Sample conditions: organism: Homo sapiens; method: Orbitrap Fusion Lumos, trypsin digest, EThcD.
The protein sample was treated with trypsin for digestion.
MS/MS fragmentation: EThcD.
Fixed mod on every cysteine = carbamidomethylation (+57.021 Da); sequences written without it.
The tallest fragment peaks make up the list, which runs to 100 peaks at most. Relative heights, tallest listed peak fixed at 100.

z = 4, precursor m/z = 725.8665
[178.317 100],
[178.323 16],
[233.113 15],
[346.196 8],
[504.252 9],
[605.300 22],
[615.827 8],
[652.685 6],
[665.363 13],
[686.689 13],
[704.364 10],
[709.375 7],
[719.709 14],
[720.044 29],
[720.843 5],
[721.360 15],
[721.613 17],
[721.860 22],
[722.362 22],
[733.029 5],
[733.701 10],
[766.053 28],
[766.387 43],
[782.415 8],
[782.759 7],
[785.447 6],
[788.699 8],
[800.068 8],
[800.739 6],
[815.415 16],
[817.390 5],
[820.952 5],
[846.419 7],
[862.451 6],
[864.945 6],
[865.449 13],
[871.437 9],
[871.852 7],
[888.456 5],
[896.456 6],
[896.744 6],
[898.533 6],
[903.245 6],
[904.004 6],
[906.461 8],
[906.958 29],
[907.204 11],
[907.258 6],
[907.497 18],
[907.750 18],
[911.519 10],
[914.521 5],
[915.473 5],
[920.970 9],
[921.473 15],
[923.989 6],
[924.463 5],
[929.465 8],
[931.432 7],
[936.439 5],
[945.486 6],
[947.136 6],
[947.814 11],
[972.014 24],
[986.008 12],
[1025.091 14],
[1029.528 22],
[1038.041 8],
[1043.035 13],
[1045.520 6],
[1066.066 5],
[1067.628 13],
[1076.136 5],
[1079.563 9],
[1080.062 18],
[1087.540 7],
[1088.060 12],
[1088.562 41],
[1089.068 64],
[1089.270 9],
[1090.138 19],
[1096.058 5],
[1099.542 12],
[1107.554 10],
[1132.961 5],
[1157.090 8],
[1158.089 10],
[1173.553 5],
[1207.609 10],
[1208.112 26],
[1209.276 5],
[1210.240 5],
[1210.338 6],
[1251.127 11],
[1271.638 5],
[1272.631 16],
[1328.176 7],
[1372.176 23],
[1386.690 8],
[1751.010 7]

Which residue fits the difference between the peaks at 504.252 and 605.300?
They sit 101.048 apart, and that matches threonine (T) (residue mass 101.048).

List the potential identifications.
  NDLDVHTATAAEVFKVELNEVTSNQR: 99%

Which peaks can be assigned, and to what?
766.39 (b21^3 M+1) | 766.05 (b21^3) | 1208.11 (c22^2 M+1) | 1372.18 (c25^2) | 605.30 (y5) | 721.86 (prec-NH3^4 M+1) | 721.61 (prec-NH3^4) | 815.42 (c15^2) | 1272.63 (z11) | 721.36 (prec-H2O^4) | 1043.04 (c19^2) | 986.01 (c18^2) | 1251.13 (c23^2) | 1207.61 (c22^2) | 1107.55 (c20^2) | 704.36 (y6) | 504.25 (y4) | 1157.09 (c21^2) | 782.42 (y13^2) | 929.47 (c17^2) | 1328.18 (z24^2) | 931.43 (z8) | 896.46 (y15^2) | 864.95 (c16^2) | 1045.52 (z19^2) | 1271.64 (z23^2) | 1096.06 (z20^2) | 888.46 (z15^2) | 817.39 (z7) | 733.03 (b20^3) | 1173.55 (z10)

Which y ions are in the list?
y4, y5, y6, y13 and y15.